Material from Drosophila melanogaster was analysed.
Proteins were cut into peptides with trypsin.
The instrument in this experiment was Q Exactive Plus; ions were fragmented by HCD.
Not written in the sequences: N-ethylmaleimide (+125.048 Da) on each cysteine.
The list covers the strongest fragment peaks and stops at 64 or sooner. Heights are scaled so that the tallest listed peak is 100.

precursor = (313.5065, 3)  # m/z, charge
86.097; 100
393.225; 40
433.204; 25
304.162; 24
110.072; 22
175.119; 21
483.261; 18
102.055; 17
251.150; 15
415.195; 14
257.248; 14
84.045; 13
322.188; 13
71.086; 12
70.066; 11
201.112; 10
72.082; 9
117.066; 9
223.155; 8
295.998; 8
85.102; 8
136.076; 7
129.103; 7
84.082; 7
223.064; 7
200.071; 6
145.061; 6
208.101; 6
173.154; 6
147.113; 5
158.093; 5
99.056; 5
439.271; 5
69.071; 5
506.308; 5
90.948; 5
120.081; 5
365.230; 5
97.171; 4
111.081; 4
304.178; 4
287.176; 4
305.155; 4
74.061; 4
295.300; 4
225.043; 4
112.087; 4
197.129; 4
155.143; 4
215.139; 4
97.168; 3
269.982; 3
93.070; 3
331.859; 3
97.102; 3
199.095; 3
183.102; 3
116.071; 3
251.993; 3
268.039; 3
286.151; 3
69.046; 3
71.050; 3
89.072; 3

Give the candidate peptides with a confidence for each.
  HLAALEER, probability 99%

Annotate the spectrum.
* 84.045 = Imm-E-H2O
* 86.097 = Imm-L/I
* 102.055 = Imm-E
* 110.072 = Imm-H
* 112.087 = Imm-R-NH3
* 158.093 = y(1)-NH3
* 175.119 = y(1)
* 208.101 = y(3)-H2O^2+
* 223.155 = a(2)
* 251.150 = b(2)
* 286.151 = y(2)-H2O
* 304.162 = y(2)
* 304.178 = b(3)-H2O
* 322.188 = b(3)
* 365.230 = a(4)
* 393.225 = b(4)
* 415.195 = y(3)-H2O
* 433.204 = y(3)
* 506.308 = b(5)

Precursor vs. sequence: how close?
Theoretical m/z 313.5067; mass error -0.5 ppm.

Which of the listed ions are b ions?
b2, b3, b4 and b5.

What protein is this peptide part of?
Brahma associated protein 155 kDa (mor, Q9VF03), residues 963 to 970.